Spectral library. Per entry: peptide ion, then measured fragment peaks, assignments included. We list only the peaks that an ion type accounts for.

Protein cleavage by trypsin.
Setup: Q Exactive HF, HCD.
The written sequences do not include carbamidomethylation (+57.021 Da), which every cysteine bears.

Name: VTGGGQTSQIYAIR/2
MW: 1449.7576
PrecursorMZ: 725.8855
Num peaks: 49
159.076 3 int TG
172.072 4 int GGG
173.128 39 a2
175.119 40 y1
183.113 6 b2-H2O
186.087 10 int GQ
201.123 31 b2
216.098 5 int SQ
240.134 14 b3-H2O
243.109 4 int GGQ
273.119 8 int TGGG
287.171 4 a4
288.203 19 y2
300.130 12 int GGGQ
315.166 6 b4
344.193 6 a5
354.177 4 b5-H2O
359.240 43 y3
372.187 4 b5
472.251 4 a6
482.236 5 b6-H2O
483.219 5 b6-NH3
500.247 10 b6
522.304 57 y4
531.291 5 y9-H2O²⁺
560.298 4 y10-NH3²⁺
583.285 6 b7-H2O
588.313 3 y11-H2O²⁺
601.293 5 b7
616.823 9 y12-H2O²⁺
617.321 10 y12-H2O²⁺ 13C
625.828 8 y12²⁺
635.388 31 y5
667.346 9 y13-H2O²⁺
667.845 10 y13-NH3²⁺
676.352 17 y13²⁺
716.880 12 precursor-H2O²⁺
763.446 33 y6
798.374 3 b9-H2O
850.478 79 y7
929.474 3 b10
951.525 100 y8
1062.560 5 y9-NH3
1079.583 21 y9
1136.605 23 y10
1193.626 21 y11
1233.631 7 y12-NH3
1250.648 79 y12
1351.700 8 y13
Match probability: 0.99

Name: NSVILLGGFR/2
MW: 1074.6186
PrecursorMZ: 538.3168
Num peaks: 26
174.087 18 a2
175.119 6 y1
184.071 6 b2-H2O
185.164 4 int VI-CO
199.180 3 int IL-CO
202.082 27 b2
213.159 5 int VI
227.175 4 int IL
273.155 7 a3
283.140 28 b3-H2O
284.124 7 b3-NH3
301.150 53 b3
326.243 3 int VIL
379.209 5 y3
396.223 3 b4-H2O
397.206 5 b4-NH3
414.234 11 b4
419.203 4 y4-NH3
436.230 47 y4
510.293 3 b5-NH3
527.319 2 b5
549.314 46 y5
662.398 68 y6
775.482 100 y7
874.550 32 y8
961.583 2 y9
Match probability: 0.99

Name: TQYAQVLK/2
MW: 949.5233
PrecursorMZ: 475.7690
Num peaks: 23
200.103 4 int AQ
200.139 2 int QV-CO
202.119 6 a2
212.103 12 b2-H2O
213.087 2 b2-NH3
228.135 2 int QV
230.114 57 b2
235.107 2 int YA
260.197 15 y2
299.171 7 int AQV
359.265 10 y3
363.166 23 int QYA
375.164 2 b3-H2O
393.177 5 b3
412.257 3 int AQVL
462.234 13 int YAQV
469.314 2 y4-H2O
470.298 3 y4-NH3
487.324 10 y4
558.362 28 y5
721.425 100 y6
832.458 13 y7-NH3
849.481 4 y7
Match probability: 0.99

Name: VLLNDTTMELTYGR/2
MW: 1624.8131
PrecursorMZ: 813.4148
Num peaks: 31
175.119 11 y1
185.165 82 a2
199.180 8 int LL-CO
200.139 4 int LN-CO
213.160 100 b2
227.176 7 int LL
228.134 16 int LN
230.077 5 int ND
232.140 17 y2
313.114 3 int NDT-H2O
326.244 13 b3
331.125 4 int NDT
341.218 6 int LLN
343.161 14 int LND
395.204 20 y3
444.209 3 int LNDT
496.252 31 y4
527.251 4 y9-H2O²⁺
555.312 6 b5
609.337 26 y5
738.378 36 y6
869.419 44 y7
970.467 50 y8
1071.514 48 y9
1168.528 5 y10-H2O
1186.540 46 y10
1282.572 5 y11-H2O
1283.567 12 y11-NH3
1300.584 84 y11
1396.646 10 y12-NH3
1413.669 47 y12
Match probability: 0.99